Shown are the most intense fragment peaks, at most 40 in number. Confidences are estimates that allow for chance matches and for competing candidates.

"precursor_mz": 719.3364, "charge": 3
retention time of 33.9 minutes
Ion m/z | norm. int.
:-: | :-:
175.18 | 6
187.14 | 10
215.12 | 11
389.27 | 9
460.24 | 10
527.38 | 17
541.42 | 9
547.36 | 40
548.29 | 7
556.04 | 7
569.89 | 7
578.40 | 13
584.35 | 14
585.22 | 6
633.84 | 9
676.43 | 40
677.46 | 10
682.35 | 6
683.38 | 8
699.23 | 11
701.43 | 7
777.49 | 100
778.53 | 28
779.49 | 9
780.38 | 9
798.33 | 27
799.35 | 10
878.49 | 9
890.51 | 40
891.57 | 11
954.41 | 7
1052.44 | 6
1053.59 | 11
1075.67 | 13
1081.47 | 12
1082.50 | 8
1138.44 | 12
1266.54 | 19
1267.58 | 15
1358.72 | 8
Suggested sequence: VDSDEHDPWGQITESATIR, probability 0.99
Molecular formula: C91H138N26O35; Calculated monoisotopic mass: 2154.9818 Da; Intensity explained: 78%; Precursor neutral mass: 2154.987 Da; Order not fixed by the main ion series: V1-D2, S3-H6, P8-W9, T17-I18
What each peak is: y_1 at 175.18, a_2 at 187.14, b_2 at 215.12, y_3 at 389.27, y_4 at 460.24, b_9^2 at 541.42, y_5 at 547.36, y_5 M+1 at 548.29, b_10^2 at 569.89, b_11^2 at 633.84, y_6 at 676.43, y_6 M+1 at 677.46, b_6 at 683.38, y_7 at 777.49, y_7 M+1 at 778.53, b_7 at 798.33, b_7 M+1 at 799.35, y_8 at 890.51, y_8 M+1 at 891.57, y_10 at 1075.67, b_9 at 1081.47, b_9 M+1 at 1082.50, b_10 at 1138.44, b_11 at 1266.54, b_11 M+1 at 1267.58, y_12 at 1358.72

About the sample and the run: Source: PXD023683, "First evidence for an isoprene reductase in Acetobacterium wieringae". An anaerobic enrichment culture dominated by Acetobacterium wieringae (with a minor Comamonas sp.) was grown on H2/bicarbonate with or without isoprene to find proteins involved in isoprene reduction to methylbutene. Label-free comparative metaproteomics of replicate cultures from both conditions was combined with metagenome-assembled genomes. Sample details: organism: enrichment culture (Acetobacterium wieringae and Comamonas sp.); material: cells; medium: H2/bicarbonate minimal medium; treatment: no isoprene; time: 10 days. The digesting enzyme was trypsin. Measured on Orbitrap Fusion Lumos (HCD). Fragment tolerance: 0.5 m/z.